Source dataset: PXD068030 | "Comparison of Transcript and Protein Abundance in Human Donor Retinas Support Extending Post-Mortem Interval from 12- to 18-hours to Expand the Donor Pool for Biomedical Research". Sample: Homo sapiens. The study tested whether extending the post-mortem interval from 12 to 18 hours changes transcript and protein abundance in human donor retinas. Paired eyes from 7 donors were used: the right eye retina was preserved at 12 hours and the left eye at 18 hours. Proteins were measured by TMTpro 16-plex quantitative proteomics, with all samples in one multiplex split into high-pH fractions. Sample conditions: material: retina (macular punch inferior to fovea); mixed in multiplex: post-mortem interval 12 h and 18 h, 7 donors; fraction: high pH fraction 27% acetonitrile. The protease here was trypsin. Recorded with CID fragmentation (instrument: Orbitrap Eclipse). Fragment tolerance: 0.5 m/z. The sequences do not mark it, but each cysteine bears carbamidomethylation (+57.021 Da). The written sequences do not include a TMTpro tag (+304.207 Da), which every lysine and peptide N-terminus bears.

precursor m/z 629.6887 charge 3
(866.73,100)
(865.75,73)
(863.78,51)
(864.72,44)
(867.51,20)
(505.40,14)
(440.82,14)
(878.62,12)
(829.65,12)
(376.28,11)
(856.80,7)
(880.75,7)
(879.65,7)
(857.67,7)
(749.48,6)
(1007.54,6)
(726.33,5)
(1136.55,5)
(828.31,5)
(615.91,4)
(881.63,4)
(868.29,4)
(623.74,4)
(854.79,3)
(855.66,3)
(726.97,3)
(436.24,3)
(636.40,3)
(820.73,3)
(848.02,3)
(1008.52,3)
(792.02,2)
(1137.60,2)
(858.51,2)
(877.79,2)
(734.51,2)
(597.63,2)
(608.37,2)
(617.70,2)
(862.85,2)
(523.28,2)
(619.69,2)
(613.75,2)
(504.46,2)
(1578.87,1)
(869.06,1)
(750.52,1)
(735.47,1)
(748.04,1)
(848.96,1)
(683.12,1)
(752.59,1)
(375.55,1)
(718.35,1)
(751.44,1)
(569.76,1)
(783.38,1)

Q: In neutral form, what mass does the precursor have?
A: Computed: 1886.044 Da. Method: (m/z − 1.00728) × 3.

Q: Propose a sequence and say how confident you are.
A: MSLIEEEGSKR - 99%

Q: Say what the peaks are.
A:
376.28: y(4)++
880.75: y(5)
440.82: y(5)++
726.33: y(10)++
436.24: b(1)
636.40: b(3)
749.48: b(4)
878.62: b(5)
1007.54: b(6)
1136.55: b(7)
597.63: b(8)++
734.51: y(4)-NH3
848.02: b(10)-H2O++
505.40: y(6)++ or b(2)-H2O
623.74: p-H2O+++
750.52: b(4) isotope
879.65: b(5) isotope
881.63: y(5) isotope
1008.52: b(6) isotope
1137.60: b(7) isotope

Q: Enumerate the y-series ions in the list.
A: y4, y5 and y10.

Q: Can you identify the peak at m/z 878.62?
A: m/z 878.62 is due to b(5), that is, the first 5 residues (MSLIE), charge 1+.

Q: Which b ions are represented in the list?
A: b1, b3, b4, b5, b6, b7 and b8.